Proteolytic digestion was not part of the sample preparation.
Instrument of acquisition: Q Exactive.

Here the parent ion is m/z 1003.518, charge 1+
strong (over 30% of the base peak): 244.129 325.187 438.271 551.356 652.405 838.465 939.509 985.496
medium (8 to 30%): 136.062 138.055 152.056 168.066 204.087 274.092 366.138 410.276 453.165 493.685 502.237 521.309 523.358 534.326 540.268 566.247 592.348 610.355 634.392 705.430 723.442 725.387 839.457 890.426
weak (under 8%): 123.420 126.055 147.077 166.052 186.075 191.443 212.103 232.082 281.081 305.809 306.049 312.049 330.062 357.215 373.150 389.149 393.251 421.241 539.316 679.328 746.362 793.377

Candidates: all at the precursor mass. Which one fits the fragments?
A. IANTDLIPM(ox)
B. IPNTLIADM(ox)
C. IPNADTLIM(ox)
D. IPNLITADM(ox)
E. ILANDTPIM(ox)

Answer: D (IPNLITADM(ox)).

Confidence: high
Fragment matches: 166.052 y1 | 212.103 internal PN | 281.081 y2 | 325.187 b3 | 410.276 a4 | 421.241 b4-NH3 | 438.271 b4 | 453.165 y4 | 523.358 a5 | 534.326 b5-NH3 | 539.316 internal PNLIT | 551.356 b5 | 566.247 y5 | 610.355 internal PNLITA | 634.392 b6-H2O | 652.405 b6 | 679.328 y6 | 705.430 b7-H2O | 723.442 b7 | 793.377 y7 | 838.465 b8 | 890.426 y8 | 939.509 prec-CH4SO | 985.496 prec-H2O